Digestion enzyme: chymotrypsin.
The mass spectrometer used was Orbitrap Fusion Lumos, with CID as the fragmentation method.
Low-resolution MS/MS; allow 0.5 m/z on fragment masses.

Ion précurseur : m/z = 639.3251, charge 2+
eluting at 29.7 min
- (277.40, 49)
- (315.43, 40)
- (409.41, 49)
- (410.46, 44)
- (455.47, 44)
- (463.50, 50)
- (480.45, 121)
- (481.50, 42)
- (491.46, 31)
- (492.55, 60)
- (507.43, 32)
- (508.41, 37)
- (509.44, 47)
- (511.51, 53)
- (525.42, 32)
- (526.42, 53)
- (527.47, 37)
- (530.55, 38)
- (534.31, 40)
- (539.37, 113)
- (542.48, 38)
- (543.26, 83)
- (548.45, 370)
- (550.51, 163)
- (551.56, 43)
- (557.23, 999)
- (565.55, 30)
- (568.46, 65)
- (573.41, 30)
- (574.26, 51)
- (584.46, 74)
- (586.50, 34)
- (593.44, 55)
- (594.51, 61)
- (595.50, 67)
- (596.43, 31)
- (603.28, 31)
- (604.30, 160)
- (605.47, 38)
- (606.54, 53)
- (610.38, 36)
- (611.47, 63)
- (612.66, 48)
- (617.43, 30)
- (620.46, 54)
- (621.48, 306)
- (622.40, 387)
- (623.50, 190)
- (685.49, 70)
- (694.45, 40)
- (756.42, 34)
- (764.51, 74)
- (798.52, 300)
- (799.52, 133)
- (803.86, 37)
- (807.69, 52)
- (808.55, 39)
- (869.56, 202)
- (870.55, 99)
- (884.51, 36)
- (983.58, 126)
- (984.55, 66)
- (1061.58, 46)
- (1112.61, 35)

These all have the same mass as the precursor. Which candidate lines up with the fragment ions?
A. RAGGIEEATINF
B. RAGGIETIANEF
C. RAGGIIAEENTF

Candidate B.

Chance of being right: 0.99
Identified fragments:
ion	m/z
y3	409.41
y4	480.45
y5	593.44
y6	694.45
b5	455.47
b6	584.46
b7	685.49
b8	798.52
b9	869.56
b10	983.58
b11	1112.61
b11++	557.23
y4 13C	481.50
b8 13C	799.52
b9 13C	870.55
b10 13C	984.55